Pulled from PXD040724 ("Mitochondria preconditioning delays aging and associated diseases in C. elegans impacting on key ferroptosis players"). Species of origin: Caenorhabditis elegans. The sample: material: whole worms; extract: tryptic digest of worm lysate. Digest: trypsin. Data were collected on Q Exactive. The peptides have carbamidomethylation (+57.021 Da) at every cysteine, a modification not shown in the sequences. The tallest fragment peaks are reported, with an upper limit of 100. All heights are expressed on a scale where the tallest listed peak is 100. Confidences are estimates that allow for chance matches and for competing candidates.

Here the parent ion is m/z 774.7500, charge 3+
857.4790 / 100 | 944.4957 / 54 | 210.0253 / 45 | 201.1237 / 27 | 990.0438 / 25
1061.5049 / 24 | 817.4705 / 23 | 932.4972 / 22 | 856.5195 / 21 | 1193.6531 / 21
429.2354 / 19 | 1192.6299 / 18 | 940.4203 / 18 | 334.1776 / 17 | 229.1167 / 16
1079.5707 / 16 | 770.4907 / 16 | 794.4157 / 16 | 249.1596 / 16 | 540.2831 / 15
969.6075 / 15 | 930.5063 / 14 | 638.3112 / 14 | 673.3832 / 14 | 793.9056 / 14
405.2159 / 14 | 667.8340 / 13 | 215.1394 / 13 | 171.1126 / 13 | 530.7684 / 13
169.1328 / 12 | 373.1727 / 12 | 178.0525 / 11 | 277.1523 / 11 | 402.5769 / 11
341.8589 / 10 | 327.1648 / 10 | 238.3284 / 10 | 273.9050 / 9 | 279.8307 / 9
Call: YLGAYLLATLGGNASPSAQDVLK
Conf.: 0.90
Competing matches: none
PTMs: none | Theoretical neutral mass: 2321.2267 Da | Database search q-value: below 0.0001 | Source protein: Large ribosomal subunit protein P2 (rplp-2.1, O01504) | Location: 3-25 | Organism: Caenorhabditis elegans | Measured neutral mass: 2321.228 Da
Peak annotations: 249.1596 is a2 | 277.1523 is b2 | 334.1776 is b3 | 405.2159 is b4 | 429.2354 is y8^2+ | 673.3832 is y6 | 857.4790 is y8 | 944.4957 is y9 | 1193.6531 is b12